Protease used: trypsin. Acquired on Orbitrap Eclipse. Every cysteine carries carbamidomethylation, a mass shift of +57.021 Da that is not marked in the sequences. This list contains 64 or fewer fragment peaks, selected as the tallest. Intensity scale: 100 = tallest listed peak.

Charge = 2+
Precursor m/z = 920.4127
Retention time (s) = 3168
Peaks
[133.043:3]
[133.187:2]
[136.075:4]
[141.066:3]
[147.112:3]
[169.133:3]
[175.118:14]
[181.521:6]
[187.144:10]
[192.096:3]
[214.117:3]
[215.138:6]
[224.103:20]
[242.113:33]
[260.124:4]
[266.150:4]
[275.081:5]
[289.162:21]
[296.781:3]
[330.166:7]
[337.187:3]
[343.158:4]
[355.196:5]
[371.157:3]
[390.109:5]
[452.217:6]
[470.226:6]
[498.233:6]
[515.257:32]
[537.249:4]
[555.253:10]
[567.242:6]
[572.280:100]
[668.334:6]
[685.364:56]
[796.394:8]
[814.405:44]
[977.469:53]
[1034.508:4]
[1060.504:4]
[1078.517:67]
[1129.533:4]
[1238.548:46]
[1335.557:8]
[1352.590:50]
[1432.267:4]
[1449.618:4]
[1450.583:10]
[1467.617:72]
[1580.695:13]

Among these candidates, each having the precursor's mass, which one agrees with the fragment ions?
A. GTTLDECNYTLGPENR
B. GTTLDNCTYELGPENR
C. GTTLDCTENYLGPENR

B
Per candidate, the matched b and y ions number 9 for A, 13 for B and 9 for C.

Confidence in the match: 0.99
Labelled peaks:
ion	m/z
y5	572.280
y12	1467.617
y9	1078.517
y6	685.364
y8	977.469
y11	1352.590
y10	1238.548
y7	814.405
b3-H2O	242.113
y4	515.257
y2	289.162
y1	175.118
y13	1580.695
int TL-CO	187.144
y12-NH3	1450.583
y5-NH3	555.253
y11-NH3	1335.557
y7-H2O	796.394
int TLD	330.166
b5-H2O	470.226
y6-NH3	668.334
y4-NH3	498.233
int TL	215.138
b4-H2O	355.196
int NC	275.081
int DNC	390.109
y12-H2O	1449.618
int LDN	343.158
y9-H2O	1060.504
b3	260.124
immonium Y	136.075
immonium C(cam)	133.043
b2-H2O	141.066